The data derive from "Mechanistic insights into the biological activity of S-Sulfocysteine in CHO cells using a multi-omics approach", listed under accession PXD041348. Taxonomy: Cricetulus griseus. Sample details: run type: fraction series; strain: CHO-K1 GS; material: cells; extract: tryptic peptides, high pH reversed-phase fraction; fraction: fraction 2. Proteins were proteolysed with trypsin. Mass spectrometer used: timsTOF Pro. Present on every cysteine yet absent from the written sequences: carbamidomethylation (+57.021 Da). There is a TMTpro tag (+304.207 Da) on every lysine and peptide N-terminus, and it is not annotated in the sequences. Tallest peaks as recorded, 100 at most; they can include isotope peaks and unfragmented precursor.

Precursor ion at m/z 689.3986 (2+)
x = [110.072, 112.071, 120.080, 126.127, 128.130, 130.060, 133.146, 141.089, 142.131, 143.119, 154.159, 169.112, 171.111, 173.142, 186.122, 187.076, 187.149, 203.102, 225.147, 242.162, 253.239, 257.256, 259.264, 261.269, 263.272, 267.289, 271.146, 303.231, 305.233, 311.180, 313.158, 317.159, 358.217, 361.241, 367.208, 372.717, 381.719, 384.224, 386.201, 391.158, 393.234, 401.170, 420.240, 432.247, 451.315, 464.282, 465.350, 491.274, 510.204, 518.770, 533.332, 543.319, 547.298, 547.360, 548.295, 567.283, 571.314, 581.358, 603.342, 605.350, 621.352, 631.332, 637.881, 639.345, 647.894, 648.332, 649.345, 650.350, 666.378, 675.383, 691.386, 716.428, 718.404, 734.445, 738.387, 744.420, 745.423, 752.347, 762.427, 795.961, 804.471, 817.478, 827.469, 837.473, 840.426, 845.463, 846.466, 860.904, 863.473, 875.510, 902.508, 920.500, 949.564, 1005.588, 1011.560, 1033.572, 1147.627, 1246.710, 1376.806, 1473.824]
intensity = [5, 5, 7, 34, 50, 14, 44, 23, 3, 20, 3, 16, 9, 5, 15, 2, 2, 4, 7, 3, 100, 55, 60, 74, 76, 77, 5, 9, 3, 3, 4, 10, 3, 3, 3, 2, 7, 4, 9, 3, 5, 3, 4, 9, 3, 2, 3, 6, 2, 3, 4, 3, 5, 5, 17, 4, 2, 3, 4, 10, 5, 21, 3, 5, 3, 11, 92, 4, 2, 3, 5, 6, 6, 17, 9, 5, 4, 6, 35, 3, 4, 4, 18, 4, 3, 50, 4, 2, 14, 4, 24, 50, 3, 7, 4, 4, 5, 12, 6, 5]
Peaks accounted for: 420.240 [b1 +D], 491.274 [b2 +A], 548.295 [b3 +G], 649.345 [b4 +T], 762.427 [b5 +I], 863.473 [b6 +T], 920.500 [b7 +G], 1033.572 [b8 +L], 1147.627 [b9 +N], 1246.710 [b10 +V], 631.332 [b4-H2O], 744.420 [b5-H2O], 845.463 [b6-H2O], 902.508 [b7-H2O], 621.352 [a4], 1005.588 [a8], 384.224 [internal GLNV], 386.201 [internal TGLN], 126.127 [tag reporter], 128.130 [tag reporter], 133.146 [tag reporter], 650.350 [b4 isotope], 745.423 [b5-H2O isotope], 846.466 [b6-H2O isotope]
Assignment: DAGTITGLNVL
Estimated probability: 99%
Calculated mass: 1376.7836 Da
Precursor mass error: -0.7 ppm
Explained intensity: 37%
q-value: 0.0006
Measured neutral mass: 1376.783 Da
Termini: one end was not made by the enzyme
Residues the ladder does not order: none